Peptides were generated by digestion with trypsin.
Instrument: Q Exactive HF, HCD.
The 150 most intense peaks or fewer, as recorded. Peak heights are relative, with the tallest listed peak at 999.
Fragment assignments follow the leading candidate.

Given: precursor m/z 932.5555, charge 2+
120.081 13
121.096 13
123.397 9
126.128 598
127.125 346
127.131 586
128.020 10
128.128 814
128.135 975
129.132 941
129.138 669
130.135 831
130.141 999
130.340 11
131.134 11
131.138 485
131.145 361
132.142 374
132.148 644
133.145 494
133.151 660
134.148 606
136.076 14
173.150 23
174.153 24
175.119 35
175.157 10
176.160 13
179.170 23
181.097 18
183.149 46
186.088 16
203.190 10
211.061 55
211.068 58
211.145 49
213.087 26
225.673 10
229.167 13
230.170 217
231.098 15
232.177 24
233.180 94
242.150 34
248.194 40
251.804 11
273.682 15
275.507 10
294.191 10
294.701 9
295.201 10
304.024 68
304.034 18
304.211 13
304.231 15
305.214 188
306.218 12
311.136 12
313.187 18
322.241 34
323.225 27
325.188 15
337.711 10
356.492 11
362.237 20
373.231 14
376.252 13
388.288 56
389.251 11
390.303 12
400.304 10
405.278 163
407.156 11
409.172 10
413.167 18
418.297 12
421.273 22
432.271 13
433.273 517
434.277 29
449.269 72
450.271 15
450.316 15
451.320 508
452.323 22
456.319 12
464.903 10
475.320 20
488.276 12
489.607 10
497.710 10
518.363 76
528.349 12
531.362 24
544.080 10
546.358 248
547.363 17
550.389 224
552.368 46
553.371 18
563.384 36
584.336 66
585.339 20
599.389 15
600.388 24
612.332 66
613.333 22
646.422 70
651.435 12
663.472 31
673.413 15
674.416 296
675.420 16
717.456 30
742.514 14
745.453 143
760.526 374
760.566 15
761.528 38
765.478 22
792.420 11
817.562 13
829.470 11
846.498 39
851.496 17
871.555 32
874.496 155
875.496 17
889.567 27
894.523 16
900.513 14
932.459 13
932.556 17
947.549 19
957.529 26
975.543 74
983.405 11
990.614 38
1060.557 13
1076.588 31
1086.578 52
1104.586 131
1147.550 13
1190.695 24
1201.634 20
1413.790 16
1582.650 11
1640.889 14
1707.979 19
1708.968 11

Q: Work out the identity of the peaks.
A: 451.320 [y1 +K(+304.21)] | 550.389 [y2 +V] | 663.472 [y3 +I] | 760.526 [y4 +P] | 889.567 [y5 +E] | 990.614 [y6 +T] | 1190.695 [y8 +AE] | 433.273 [b1 +(+304.21)-Q] | 546.358 [b2 +L] | 674.416 [b3 +Q] | 745.453 [b4 +A] | 874.496 [b5 +E] | 975.543 [b6 +T] | 1104.586 [b7 +E] | 1201.634 [b8 +P] | 1413.790 [b10 +IV] | 742.514 [y4-18] | 871.555 [y5-18] | 528.349 [b2-18] | 957.529 [b6-18] | 1086.578 [b7-18] | 405.278 [a1] | 518.363 [a2] | 646.422 [a3] | 717.456 [a4] | 846.498 [a5] | 947.549 [a6] | 1076.588 [a7] | 932.556 [precursor^2+] | 183.149 [internal PI-28] | 211.145 [internal PI] | 213.087 [internal ET-18] | 231.098 [internal ET] | 242.150 [internal LQ] | 313.187 [internal LQA] | 305.214 [tag ion] | 126.128 [reporter] | 127.125 [reporter] | 127.131 [reporter] | 128.128 [reporter] | 128.135 [reporter] | 129.132 [reporter] | 129.138 [reporter] | 130.135 [reporter] | 130.141 [reporter] | 131.134 [reporter] | 131.138 [reporter] | 131.145 [reporter] | 132.142 [reporter] | 132.148 [reporter] | 133.145 [reporter] | 133.151 [reporter] | 134.148 [reporter] | 306.218 [tag ion iso1] | 434.277 [b1 iso1] | 452.323 [y1 iso1] | 547.363 [b2 iso1] | 675.420 [b3 iso1] | 761.528 [y4 iso1] | 875.496 [b5 iso1]

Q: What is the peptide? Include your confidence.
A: (+304.21)-QLQAETEPIVK(+304.21), 99%
Probably co-isolated: (+304.21)-GSYPM(+15.99)IENVTK(+304.21), 2+, precursor 932.01. Ions: 449.269 [b2] | 552.368 [y2] | 612.332 [b3] | 651.435 [y3] | 765.478 [y4] | 894.523 [y5]